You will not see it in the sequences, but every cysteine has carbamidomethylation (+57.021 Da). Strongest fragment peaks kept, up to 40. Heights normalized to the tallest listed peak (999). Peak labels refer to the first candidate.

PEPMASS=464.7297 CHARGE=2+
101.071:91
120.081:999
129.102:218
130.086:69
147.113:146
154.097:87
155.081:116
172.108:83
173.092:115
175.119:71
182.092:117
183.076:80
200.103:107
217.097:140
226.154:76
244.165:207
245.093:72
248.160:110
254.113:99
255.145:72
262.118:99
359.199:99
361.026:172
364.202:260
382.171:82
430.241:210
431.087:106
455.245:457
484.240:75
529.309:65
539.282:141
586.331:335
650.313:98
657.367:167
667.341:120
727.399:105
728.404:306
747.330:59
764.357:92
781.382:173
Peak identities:
120.081,imm. F
129.102,y1-H2O
781.382,y6
147.113,y1
539.282,y4
667.341,y5
248.160,y2
262.118,b2
650.313,y5-NH3
764.357,y6-NH3
101.071,imm. Q
245.093,b2-NH3
130.086,y1-NH3
Putative peptide: FNQYQTK
Reliability: very high
Molecular formula: C42H61N11O13 | Monoisotopic mass: 927.4450 Da | Error: -0.2 ppm | Explained intensity: 39%
Likely co-fragmented peptide: QAAAGVASPR (2+, m/z 464.25): y1 175.119, b2 200.103, y4 430.241, y5 529.309, y6 586.331, y7 657.367, y8 728.404

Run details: Sample origin: Marchantia polymorpha. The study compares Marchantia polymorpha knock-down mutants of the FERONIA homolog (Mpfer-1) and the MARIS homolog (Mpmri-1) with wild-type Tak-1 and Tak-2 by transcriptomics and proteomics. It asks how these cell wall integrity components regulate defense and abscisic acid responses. Protein cleavage by trypsin. The mass spectrometer used was Q Exactive Plus, with HCD as the fragmentation method.